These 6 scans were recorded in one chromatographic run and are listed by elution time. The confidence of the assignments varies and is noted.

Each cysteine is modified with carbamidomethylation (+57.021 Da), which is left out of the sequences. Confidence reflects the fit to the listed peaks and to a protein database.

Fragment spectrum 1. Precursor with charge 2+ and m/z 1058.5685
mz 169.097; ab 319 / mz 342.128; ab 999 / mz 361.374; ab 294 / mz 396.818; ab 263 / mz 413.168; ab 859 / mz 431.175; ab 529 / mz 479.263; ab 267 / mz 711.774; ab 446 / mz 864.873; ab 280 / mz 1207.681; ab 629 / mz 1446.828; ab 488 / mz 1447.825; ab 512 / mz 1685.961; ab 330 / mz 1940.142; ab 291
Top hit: [+42.0106]-SETAPAAPAAPAPAEK[+42.0106]TPVKK 0.25; alternatively [+42.0106]-SETAPAAPAAPAPAEKTPVKK[+42.0106] 0.25; alternatively [+42.0106]-SETAPAAPAAPAPAEKTPVK[+42.0106]K 0.10
The doubt is over which residue is modified.
Peak labels (first sequence): AP internal = 169.097; b3-18 = 342.128; b4-18 = 413.168; b4 = 431.175; PAAPAA internal = 479.263; y11 = 1207.681; y14 = 1446.828; y14 M+1 = 1447.825; y17 = 1685.961

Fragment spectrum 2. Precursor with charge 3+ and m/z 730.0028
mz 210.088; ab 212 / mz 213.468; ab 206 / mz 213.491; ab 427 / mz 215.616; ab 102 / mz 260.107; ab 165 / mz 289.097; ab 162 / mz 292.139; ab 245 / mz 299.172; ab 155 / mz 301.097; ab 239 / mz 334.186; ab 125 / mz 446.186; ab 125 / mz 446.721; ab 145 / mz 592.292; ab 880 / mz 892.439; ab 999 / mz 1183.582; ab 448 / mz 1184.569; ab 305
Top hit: GTCAGWMAGIPGHPGHNGTPGR 0.60
Peak labels: MAG internal = 260.107; CAG internal = 289.097; PGH internal = 292.139; b3-18 = 301.097; AGWM internal = 446.186; y9(2+) = 446.721; y12(2+) = 592.292; y9 = 892.439; y12 = 1183.582

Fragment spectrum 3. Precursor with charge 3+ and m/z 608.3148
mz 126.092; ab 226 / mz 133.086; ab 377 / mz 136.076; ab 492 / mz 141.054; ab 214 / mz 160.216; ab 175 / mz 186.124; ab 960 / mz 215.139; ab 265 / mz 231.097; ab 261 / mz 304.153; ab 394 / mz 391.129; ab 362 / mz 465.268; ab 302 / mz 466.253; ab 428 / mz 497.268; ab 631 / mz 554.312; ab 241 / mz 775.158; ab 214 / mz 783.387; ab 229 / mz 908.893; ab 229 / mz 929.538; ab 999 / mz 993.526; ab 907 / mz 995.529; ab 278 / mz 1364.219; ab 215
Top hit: NVCTELLPIM[+15.9949]K[+42.0106]PHGR 0.60
Peak labels: K(ac)-17 immonium = 126.092; a2 = 186.124; CTE internal = 391.129; y8-64(2+) = 465.268; y4 = 466.253; y8(2+) = 497.268; y6 = 783.387; y8 = 993.526

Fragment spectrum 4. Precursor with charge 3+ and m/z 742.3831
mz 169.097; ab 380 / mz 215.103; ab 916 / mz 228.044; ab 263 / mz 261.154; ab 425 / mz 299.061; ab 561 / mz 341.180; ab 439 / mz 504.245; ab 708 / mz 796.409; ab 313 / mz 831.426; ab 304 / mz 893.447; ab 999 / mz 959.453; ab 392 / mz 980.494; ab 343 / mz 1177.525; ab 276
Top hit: VDLPDKYPFK[+42.0106]SPSIGFMNK 0.90
Theoretical neutral mass: 2224.1238 Da; Precursor error: +1.6 ppm; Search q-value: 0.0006; Organism: Mus musculus; Residues whose order the peaks leave open: V1-D2, L3-Y7, P8-K10, S13-M17, N18-K19
Peak labels: b2 = 215.103; y2 = 261.154; PDK internal = 341.180; PDKY internal = 504.245; y7 = 796.409; b7 = 831.426; y8 = 893.447; y9 = 980.494

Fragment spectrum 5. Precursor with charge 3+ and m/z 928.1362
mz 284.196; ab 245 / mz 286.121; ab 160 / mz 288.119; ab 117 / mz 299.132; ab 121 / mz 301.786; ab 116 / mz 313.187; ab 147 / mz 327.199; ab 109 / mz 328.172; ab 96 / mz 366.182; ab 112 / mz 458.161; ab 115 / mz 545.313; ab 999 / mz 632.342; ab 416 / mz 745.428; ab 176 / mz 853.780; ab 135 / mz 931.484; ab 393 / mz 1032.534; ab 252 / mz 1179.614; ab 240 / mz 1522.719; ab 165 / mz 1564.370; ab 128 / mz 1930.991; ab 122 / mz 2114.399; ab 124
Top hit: IAVAAQNCYK[+42.0106]VTNGAFTGEISPGMIK 0.90
Theoretical neutral mass: 2781.3830 Da; Precursor error: +1.4 ppm; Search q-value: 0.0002; Organism: Mus musculus; Residues whose order the peaks leave open: I1-V3, A4-A15, G18-E19, P22-K26
Peak labels: b3 = 284.196; PGM internal = 286.121; TGE internal = 288.119; AVAA internal = 313.187; y5 = 545.313; y6 = 632.342; y7 = 745.428; y9 = 931.484; y10 = 1032.534; y11 = 1179.614

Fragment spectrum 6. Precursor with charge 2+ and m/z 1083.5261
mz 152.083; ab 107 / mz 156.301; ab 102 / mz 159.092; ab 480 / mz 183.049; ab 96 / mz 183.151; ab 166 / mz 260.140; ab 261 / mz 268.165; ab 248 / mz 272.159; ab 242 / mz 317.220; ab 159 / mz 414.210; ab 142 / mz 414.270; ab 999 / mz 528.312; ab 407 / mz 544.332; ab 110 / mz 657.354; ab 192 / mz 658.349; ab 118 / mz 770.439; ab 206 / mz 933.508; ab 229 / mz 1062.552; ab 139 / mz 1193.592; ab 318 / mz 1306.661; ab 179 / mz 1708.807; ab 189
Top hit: GITWGEDTLMEYLENPK[+42.0106]K 0.98
Theoretical neutral mass: 2165.0351 Da; Precursor error: +1.2 ppm; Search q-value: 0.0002; Organism: Mus musculus; Residues whose order the peaks leave open: G1-T3, G5-T8, K17-K18
Peak labels: W immonium = 159.092; PK[+42.0106] internal = 268.165; b3 = 272.159; y2 = 317.220; y3 = 414.270; y4 = 528.312; y5 = 657.354; y6 = 770.439; y7 = 933.508; y8 = 1062.552; y9 = 1193.592; y10 = 1306.661; y14 = 1708.807

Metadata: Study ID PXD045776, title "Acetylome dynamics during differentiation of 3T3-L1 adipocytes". Taxon: Mus musculus. Experimental condition: strain: 3T3-L1; material: differentiating adipocyte cells; extract: acetyl-lysine peptide immunoaffinity enrichment. Protein digestion was performed with trypsin. The instrument was Q Exactive HF.